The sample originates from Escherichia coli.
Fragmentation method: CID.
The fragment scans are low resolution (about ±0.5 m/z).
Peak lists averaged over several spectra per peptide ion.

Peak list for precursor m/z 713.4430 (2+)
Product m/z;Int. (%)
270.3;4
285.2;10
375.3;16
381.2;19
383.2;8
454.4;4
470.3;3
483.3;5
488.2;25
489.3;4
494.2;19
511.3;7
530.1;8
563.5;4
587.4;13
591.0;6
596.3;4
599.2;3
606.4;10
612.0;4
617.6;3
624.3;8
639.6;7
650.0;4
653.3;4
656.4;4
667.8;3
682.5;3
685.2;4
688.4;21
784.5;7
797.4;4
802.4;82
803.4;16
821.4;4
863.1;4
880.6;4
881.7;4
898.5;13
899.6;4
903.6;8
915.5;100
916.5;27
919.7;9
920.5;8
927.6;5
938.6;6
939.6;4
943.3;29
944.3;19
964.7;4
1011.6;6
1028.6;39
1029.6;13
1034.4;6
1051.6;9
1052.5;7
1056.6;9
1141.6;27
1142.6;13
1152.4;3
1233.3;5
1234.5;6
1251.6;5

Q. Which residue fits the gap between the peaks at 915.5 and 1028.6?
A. Gap of 113.1 observed, consistent with residue mass 113.1 for leucine or isoleucine (L/I).

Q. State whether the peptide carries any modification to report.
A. No modification to report.

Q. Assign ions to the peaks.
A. 375.3 (y(3)) | 488.2 (y(4)) | 587.4 (y(5)) | 688.4 (y(6)) | 802.4 (y(7)) | 915.5 (y(8)) | 1028.6 (y(9)) | 1141.6 (y(10)) | 285.2 (b(3)) | 511.3 (b(5)) | 624.3 (b(6)) | 938.6 (b(9)) | 1051.6 (b(10)) | 1251.6 (b(12)) | 470.3 (y(4)-H2O) | 784.5 (y(7)-H2O) | 898.5 (y(8)-NH3) | 1011.6 (y(9)-NH3) | 381.2 (b(4)-NH3) | 494.2 (b(5)-NH3) | 606.4 (b(6)-H2O) | 821.4 (b(8)-H2O) | 483.3 (a(5)) | 489.3 (y(4) iso1) | 803.4 (y(7) iso1) | 899.6 (y(8)-NH3 iso1) | 916.5 (y(8) iso1) | 939.6 (b(9) iso1) | 1029.6 (y(9) iso1) | 1052.5 (b(10) iso1) | 1142.6 (y(10) iso1)

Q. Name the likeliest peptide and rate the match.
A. QGVLLLNTVLTVR (prob. 99%)

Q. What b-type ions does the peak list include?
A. b3, b5, b6, b9, b10 and b12.

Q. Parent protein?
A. Uracil-DNA glycosylase (ung, P12295), residues 117 to 129.